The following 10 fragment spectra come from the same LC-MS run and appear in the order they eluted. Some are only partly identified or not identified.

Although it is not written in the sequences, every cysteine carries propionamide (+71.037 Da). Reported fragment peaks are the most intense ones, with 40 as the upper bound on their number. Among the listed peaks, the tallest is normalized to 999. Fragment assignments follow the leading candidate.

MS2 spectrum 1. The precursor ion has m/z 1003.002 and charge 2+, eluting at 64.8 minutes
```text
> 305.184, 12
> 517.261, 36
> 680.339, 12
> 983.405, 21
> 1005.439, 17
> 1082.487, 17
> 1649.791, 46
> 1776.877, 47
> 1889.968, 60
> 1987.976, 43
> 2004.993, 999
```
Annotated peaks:
2004.993 precursor
1889.968 y16
1776.877 y15
517.261 y5
983.405 y8
1082.487 y9
305.184 y3
Best match: DIKPENLLVCEYPDGTK
ID confidence: 90%
Also possible: none found
PTMs: only the fixed ones | Bond coverage: 6 of 16

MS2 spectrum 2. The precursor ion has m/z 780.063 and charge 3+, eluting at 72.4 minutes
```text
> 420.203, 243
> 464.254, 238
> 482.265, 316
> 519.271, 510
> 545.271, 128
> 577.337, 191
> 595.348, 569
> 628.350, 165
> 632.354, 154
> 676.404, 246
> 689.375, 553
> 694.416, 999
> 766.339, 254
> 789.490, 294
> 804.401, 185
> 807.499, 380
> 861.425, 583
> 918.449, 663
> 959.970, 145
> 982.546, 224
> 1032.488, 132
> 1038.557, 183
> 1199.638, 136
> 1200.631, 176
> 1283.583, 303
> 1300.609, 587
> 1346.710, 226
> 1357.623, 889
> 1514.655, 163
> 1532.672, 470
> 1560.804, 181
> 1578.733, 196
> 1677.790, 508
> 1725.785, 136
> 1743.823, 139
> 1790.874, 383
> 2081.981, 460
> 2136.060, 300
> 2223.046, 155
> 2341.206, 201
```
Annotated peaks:
694.416 b7
1357.623 y14
918.449 y9
1300.609 y13
861.425 y8
595.348 b6
689.375 y6
519.271 y4
807.499 b8
482.265 b5
1283.583 y13-NH3
2136.060 y21-H2O
789.490 b8-H2O
766.339 y15++
676.404 b7-H2O
420.203 y3
464.254 b5-H2O
577.337 b6-H2O
804.401 y7
1038.557 b10
1514.655 y15-NH3
632.354 y5
1743.823 y17
1032.488 y10
Best match: SPPTVLVICGPGNNGGDGLVCAR
ID confidence: 99%
Also possible: none found
PTMs: only the fixed ones | Bond coverage: 14 of 22

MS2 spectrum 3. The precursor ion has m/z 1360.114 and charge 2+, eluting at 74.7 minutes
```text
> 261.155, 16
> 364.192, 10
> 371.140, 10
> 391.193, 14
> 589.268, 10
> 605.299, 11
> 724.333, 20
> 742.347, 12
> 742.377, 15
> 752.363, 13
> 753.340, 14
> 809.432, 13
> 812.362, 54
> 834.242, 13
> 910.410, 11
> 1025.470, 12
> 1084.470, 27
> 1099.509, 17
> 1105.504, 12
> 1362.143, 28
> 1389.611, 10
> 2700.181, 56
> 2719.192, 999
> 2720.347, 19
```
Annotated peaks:
2719.192 precursor
1084.470 y9
724.333 b6-H2O
261.155 y2
752.363 y6
742.347 b6
910.410 y8
1389.611 b13
Best match: YTNLSYIGEGAYGM[+15.9949]VCSAYDNVNK
ID confidence: 90%
Also possible: none found
PTMs: oxidation on M14 | Bond coverage: 6 of 23

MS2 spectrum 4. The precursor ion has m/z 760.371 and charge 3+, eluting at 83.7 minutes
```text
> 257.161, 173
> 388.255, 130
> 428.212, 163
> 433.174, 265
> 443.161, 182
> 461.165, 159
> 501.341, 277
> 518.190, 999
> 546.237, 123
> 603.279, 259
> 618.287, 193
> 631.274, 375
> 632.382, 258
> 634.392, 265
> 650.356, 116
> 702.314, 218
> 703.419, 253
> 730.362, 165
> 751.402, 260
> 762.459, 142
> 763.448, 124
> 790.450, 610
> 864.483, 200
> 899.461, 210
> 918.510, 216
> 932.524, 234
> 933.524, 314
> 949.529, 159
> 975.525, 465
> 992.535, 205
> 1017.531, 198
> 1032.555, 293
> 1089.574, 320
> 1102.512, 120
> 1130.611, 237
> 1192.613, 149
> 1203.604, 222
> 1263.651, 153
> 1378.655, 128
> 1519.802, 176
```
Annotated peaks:
518.190 b5
790.450 y7
975.525 y10
631.274 b6
1089.574 y12
1032.555 y11
501.341 y4
433.174 a4
603.279 a6
632.382 y5
703.419 y6
702.314 b7
918.510 y9
443.161 b4-H2O
257.161 y2-H2O
461.165 b4
388.255 y3
Best match: [-17.0265]-QGEYGLASICNGGGGASAMLIQK
ID confidence: 99%
Also possible: none found
PTMs: cyclisation to pyroglutamate on the N-terminus | Bond coverage: 13 of 22

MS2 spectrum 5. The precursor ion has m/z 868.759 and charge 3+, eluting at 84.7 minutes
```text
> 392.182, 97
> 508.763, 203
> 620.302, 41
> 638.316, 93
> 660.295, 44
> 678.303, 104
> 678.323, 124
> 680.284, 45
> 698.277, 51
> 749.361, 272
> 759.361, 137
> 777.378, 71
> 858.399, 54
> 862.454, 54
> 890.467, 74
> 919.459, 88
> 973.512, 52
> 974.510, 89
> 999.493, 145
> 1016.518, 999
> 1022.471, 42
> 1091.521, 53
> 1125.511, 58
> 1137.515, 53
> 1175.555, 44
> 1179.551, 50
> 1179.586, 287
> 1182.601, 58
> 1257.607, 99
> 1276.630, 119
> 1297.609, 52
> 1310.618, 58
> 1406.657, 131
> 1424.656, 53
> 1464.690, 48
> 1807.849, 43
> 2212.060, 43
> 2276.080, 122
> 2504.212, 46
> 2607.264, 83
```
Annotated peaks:
1016.518 b10-H2O
759.361 b7-H2O
678.303 b6
392.182 b3
890.467 b8
777.378 b7
1091.521 b11
1179.551 y22-H2O++
660.295 b6-H2O
Best match: DLYANTVLSGGSTM[+15.9949]YPGIADRMQK
ID confidence: 40%
Also possible: DLYANTVLSGGSTMYPGIADRM[+15.9949]QK 20%

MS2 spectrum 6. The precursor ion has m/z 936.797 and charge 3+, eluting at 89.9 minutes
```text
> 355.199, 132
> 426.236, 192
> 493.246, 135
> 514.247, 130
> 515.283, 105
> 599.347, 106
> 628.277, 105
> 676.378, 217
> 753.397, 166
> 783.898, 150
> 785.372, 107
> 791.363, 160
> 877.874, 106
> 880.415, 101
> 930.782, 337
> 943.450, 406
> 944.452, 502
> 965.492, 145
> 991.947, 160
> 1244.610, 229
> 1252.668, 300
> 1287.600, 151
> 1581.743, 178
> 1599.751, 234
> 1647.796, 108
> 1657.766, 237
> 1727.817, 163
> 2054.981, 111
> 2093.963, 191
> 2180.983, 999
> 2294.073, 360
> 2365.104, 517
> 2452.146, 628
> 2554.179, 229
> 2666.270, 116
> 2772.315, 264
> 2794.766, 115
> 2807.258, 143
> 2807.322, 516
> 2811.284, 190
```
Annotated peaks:
2180.983 y17
2452.146 y20
2365.104 y19
2294.073 y18
930.782 precursor-H2O+++
426.236 b5-H2O
2093.963 y16
2666.270 y22
515.283 b6
Best match: AALTSALSIQNYHLECTETQAWMR
ID confidence: 90%
Also possible: none found
PTMs: only the fixed ones | Bond coverage: 6 of 23

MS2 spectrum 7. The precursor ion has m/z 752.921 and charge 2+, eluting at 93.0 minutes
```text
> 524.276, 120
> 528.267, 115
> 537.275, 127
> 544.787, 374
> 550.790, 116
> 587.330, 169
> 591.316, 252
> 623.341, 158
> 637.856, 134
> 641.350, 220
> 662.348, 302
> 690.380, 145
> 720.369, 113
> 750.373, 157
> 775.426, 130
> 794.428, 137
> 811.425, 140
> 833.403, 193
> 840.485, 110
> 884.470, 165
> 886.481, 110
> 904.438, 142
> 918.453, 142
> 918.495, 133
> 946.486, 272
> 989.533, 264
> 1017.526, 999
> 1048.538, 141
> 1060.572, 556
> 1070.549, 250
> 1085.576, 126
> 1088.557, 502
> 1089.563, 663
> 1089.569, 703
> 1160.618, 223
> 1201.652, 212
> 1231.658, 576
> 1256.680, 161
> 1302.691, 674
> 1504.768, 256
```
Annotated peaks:
1302.691 b12
1231.658 b11
1160.618 b10
641.350 b6
884.470 b8
623.341 b6-H2O
524.276 b9++
Best match: LTPTEVKDYLAAIA
ID confidence: 90%
Also possible: none found
PTMs: none | Bond coverage: 6 of 13

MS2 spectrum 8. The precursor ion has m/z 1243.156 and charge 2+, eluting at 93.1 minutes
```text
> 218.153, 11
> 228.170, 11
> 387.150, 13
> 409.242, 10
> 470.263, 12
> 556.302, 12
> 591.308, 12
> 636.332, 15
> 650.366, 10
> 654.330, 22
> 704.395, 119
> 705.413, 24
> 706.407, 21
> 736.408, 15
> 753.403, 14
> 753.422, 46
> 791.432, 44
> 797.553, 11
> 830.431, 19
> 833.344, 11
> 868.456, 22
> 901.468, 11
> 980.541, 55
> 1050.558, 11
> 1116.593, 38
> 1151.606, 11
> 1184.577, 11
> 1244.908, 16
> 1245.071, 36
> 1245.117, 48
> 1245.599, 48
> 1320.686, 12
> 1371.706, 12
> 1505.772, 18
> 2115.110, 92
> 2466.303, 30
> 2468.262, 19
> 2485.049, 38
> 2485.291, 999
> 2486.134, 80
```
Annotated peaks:
2485.291 precursor
704.395 y6
2115.110 y20
980.541 b10
753.422 b8
791.432 y7
1116.593 y10
1505.772 y14
636.332 b7-H2O
1320.686 y12
228.170 a3
409.242 y3
Best match: LAADPSVVNLGQGFPDISPPTYVK
ID confidence: 90%
Also possible: none found
PTMs: none | Bond coverage: 8 of 23

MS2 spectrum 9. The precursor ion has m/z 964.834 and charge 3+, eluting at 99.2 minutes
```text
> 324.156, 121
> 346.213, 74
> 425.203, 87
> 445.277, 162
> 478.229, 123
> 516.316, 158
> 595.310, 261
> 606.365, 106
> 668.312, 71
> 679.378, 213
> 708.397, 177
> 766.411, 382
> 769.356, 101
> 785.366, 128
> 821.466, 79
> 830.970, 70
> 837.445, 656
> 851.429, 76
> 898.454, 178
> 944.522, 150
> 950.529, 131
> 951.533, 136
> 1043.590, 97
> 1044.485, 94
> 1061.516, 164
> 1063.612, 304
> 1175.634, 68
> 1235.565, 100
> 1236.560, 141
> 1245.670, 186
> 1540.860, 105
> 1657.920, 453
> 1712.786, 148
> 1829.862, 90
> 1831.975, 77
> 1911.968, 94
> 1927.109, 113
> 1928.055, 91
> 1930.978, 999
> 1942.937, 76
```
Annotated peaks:
837.445 y8
1657.920 y16
766.411 y7
1063.612 y10
595.310 int(PPETAV)
679.378 y6
898.454 b8
1061.516 b9
445.277 y4
516.316 y5
1712.786 b15-H2O
1236.560 b10 iso1
951.533 y9 iso1
950.529 y9
785.366 b7
324.156 int(PPE)
1235.565 b10
1044.485 b9-NH3
1829.862 b16
425.203 int(PPET)
1831.975 y17
1942.937 b17
346.213 y3
Best match: EAILNDEIYCPPETAVLLASYAVQAK
ID confidence: 90%
Also possible: none found
PTMs: only the fixed ones | Bond coverage: 12 of 25

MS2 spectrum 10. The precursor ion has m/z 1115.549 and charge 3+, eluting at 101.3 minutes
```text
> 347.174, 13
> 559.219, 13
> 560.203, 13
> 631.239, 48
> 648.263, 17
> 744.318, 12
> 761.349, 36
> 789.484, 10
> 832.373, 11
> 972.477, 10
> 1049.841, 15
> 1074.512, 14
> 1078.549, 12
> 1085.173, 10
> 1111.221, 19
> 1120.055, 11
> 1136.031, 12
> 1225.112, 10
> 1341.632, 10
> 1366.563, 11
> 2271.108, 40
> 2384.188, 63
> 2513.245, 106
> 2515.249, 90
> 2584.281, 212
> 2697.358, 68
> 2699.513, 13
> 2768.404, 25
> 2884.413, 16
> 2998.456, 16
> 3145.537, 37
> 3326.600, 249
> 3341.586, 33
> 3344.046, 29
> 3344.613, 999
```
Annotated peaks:
3344.613 precursor
2584.281 y22
2513.245 y21
2697.358 y23
2384.188 y20
631.239 b6-NH3
2271.108 y19
3145.537 y27
761.349 b7
2768.404 y24
648.263 b6
2998.456 y26
1074.512 b10
560.203 b5-NH3
347.174 b3
559.219 b5-H2O
744.318 b7-NH3
1078.549 y18++
832.373 b8
Best match: QAFDDAIAELDTLNEDSYKDSTLIM[+15.9949]QLLR
ID confidence: 90%
Also possible: none found
PTMs: oxidation on M25 | Bond coverage: 9 of 28

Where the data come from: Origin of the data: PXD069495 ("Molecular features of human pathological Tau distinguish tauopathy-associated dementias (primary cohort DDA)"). Organism: Homo sapiens. Experimental condition: material: cerebral cortex; clinical group: Alzheimer disease; extract: sarkosyl-insoluble fraction. enzyme=trypsin. Instrument = timsTOF Pro.